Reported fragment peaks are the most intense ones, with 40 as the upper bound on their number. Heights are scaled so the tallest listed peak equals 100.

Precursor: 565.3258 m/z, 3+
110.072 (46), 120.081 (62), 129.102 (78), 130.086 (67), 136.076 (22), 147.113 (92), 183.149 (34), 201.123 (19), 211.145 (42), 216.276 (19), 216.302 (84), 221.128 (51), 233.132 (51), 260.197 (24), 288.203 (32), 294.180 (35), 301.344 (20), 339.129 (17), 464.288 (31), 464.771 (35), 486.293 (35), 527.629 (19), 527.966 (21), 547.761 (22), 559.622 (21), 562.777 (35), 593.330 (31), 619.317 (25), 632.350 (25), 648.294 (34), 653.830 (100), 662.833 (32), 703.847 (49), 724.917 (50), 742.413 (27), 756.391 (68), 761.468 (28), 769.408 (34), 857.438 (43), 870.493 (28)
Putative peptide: LPPIVTAGAAAGLDRGSK
Estimated probability: 0.60
Peaks accounted for:
m/z 147.113: y1
m/z 129.102: y1-H2O
m/z 130.086: y1-NH3
m/z 857.438: y9-NH3
m/z 211.145: b2
m/z 183.149: a2
m/z 742.413: y16 2+
m/z 527.966: y17 3+ 13C
m/z 527.629: y17 3+

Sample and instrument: This one is from Mus musculus. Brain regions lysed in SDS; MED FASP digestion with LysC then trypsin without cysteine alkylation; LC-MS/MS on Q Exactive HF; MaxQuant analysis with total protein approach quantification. Recorded for this sample: strain: C57BL/10J; extract: SDS lysate, MED FASP LysC and trypsin digest. Digest: trypsin. Spectra were acquired by HCD fragmentation; the instrument was Q Exactive HF.